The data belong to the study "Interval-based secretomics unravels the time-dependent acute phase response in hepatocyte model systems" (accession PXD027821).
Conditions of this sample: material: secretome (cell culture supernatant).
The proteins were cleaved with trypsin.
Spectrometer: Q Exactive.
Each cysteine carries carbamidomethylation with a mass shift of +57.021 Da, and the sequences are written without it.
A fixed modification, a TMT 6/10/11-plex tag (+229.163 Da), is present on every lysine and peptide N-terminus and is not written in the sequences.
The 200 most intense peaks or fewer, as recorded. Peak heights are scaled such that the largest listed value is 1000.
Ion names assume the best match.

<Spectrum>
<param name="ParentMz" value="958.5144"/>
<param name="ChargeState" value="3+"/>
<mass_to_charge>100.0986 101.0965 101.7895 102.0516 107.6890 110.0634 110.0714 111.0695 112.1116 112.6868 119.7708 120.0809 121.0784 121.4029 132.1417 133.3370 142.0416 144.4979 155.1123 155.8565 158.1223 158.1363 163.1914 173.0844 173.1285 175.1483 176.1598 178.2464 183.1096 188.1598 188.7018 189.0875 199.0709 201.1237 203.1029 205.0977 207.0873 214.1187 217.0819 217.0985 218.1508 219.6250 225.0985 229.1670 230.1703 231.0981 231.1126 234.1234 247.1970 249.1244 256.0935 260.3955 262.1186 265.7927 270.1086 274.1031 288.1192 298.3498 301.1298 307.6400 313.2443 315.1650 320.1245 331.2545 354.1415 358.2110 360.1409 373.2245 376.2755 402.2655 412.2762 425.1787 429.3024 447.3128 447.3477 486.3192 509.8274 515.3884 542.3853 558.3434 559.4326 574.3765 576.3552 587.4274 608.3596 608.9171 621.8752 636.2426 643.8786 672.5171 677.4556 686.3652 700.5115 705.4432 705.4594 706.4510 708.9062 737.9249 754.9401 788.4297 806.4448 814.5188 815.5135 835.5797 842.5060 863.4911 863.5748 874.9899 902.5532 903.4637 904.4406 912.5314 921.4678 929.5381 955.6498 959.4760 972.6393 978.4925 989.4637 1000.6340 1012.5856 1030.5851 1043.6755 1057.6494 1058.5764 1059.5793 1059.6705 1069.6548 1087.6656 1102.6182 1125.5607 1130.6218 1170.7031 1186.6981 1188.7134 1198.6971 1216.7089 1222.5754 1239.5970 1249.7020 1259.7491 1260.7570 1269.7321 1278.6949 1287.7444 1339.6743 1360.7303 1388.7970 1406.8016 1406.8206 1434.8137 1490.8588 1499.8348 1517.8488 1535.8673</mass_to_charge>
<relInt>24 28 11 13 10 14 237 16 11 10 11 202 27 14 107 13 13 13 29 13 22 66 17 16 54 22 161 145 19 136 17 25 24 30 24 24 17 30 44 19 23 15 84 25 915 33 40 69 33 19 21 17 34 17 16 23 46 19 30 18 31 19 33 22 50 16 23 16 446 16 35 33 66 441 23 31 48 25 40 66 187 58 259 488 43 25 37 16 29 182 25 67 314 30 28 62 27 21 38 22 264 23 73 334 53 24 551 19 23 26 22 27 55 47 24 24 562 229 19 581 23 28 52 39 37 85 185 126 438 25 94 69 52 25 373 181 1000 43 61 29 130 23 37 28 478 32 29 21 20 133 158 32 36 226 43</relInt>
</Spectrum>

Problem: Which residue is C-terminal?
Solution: Lysine, i.e. K.

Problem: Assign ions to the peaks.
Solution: 110.0714 [immonium H]; 120.0809 [immonium F]; 173.1285 [internal-TV-CO]; 189.0875 [internal-SE-CO]; 199.0709 [internal-SE-H2O]; 201.1237 [internal-TV]; 203.1029 [internal-TE-CO]; 205.0977 [internal-FG]; 207.0873 [internal-HS-H2O]; 214.1187 [internal-VN]; 217.0819 [internal-SE]; 225.0985 [internal-HS]; 230.1703 [intact tag]; 231.0981 [internal-TE]; 231.1126 [internal-FT-H2O]; 234.1234 [internal-NF-CO]; 249.1244 [internal-FT]; 256.0935 [internal-GDT-H2O]; 262.1186 [internal-NF]; 270.1086 [internal-SEA-H2O]; 274.1031 [internal-GDT]; 288.1192 [internal-SEA]; 301.1298 [internal-YH]; 315.1650 [internal-TVN]; 320.1245 [internal-FGD]; 354.1415 [internal-HSE]; 360.1409 [internal-TEE]; 376.2755 [y1+]; 425.1787 [internal-HSEA]; 429.3024 [y2-H2O+]; 447.3128 [y2+]; 558.3434 [y3-H2O+]; 559.4326 [a1+]; 576.3552 [y3+]; 587.4274 [b1+]; 672.5171 [a2+]; 700.5115 [b2+]; 708.9062 [b8-H2O++]; 788.4297 [y5-H2O+]; 806.4448 [y5+]; 835.5797 [a3+]; 863.5748 [b3+]; 874.9899 [b11++]; 903.4637 [y6-H2O+]; 904.4406 [y6-NH3+]; 921.4678 [y6+]; 972.6393 [a4+]; 978.4925 [y7+]; 1000.6340 [b4+]; 1059.6705 [a5+]; 1069.6548 [b5-H2O+]; 1087.6656 [b5+]; 1125.5607 [y8+]; 1188.7134 [a6+]; 1198.6971 [b6-H2O+]; 1216.7089 [b6+]; 1222.5754 [y9-NH3+]; 1239.5970 [y9+]; 1259.7491 [a7+]; 1260.7570 [a7+ 13C]; 1269.7321 [b7-H2O+]; 1287.7444 [b7+]; 1406.8206 [a8+]; 1434.8137 [b8+]; 1517.8488 [b9-H2O+]; 1535.8673 [b9+]

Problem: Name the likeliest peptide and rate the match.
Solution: KLYHSEAFTVNFGDTEEAK
Certainty: almost certain, 99%

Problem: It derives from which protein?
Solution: Alpha-1-antitrypsin (SERPINA1, P01009), residues 160 to 178.

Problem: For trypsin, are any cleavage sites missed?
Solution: 1 missed, following K1.

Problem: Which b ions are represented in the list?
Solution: b1, b2, b3, b4, b5, b6, b7, b8, b9 and b11.

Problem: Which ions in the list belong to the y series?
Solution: y1, y2, y3, y5, y6, y7, y8 and y9.